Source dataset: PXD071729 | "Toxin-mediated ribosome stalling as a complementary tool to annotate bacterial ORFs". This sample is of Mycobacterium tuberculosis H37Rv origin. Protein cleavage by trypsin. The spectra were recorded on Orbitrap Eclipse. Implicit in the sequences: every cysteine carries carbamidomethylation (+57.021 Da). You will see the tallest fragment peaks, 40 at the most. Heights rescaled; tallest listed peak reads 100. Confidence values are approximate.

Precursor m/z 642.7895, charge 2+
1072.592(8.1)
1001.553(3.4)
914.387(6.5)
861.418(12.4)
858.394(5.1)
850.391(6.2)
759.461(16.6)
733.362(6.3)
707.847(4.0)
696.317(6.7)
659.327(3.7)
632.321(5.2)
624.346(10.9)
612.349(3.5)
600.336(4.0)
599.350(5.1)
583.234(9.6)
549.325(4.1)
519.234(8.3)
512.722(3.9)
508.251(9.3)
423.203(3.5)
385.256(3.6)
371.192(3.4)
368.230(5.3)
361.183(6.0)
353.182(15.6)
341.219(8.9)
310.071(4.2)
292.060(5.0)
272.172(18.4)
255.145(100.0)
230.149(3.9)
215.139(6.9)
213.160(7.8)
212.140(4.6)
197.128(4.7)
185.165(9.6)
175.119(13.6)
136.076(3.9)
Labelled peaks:
  175.119 y1 +R
  423.203 y3 +TM(ox)
  583.234 y4 +C
  696.317 y5 +L
  914.387 y6 +W(diox)
  371.192 b3 +ELQ
  519.234 y4-CH4SO
  632.321 y5-CH4SO
  850.391 y6-CH4SO
  512.722 y7-H2O^2
  353.182 b3-H2O
  215.139 a2
Top hit: ELQW(diox)LCTM(ox)R
Posterior probability: 0.90
Matched intensity: 24%
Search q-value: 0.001
Protein match: Nucleoid-associated protein EspR (espR, P9WJB7)
Protein's organism: Mycobacterium tuberculosis
Residues the ladder does not order: E1-Q3, T7-M8